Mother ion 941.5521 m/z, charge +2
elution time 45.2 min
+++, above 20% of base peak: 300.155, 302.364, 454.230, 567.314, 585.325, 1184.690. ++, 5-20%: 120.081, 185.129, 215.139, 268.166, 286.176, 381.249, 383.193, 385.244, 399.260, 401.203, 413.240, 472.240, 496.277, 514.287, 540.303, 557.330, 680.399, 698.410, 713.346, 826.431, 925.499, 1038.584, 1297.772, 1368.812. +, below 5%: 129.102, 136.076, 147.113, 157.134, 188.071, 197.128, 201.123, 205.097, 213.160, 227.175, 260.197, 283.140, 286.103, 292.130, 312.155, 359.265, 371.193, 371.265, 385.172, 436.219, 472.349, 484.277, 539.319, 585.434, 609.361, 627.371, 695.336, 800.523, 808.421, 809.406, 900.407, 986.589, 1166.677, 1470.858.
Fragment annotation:
147.113	y1 +K
260.197	y2 +L
359.265	y3 +V
472.349	y4 +I
585.434	y5 +I
800.523	y7 +TN
986.589	y9 +GE
1184.690	y11 +PT
1297.772	y12 +I
1368.812	y13 +A
185.129	b2 +LA
300.155	b3 +D
413.240	b4 +L
514.287	b5 +T
585.325	b6 +A
698.410	b7 +I
129.102	y1-H2O
1166.677	y11-H2O
496.277	b5-H2O
567.314	b6-H2O
680.399	b7-H2O
157.134	a2
385.244	a4
557.330	a6
197.128	LT-H2O internal
213.160	IV internal
215.139	LT internal
227.175	II internal
268.166	LTA-H2O internal
286.176	LTA internal
385.172	PTGE internal
399.260	LTAI internal
401.203	ADLT internal
Suggested sequence: LADLTAIPTGETNIIVLK (firm)
Elemental formula: C85H148N20O27; Mass error: +3.9 ppm; Share of listed intensity explained: 62%; Bond coverage: 13 of 17; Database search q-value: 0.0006; Neutral mass: 1881.090 Da; Order taken from the database: L1-A2, P8-T9, G10-E11, T12-N13

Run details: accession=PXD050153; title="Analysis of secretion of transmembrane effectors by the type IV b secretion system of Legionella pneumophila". Sample: Legionella pneumophila. The protein sample was treated with trypsin for digestion. For these measurements the instrument was Q Exactive and fragmentation was done by HCD.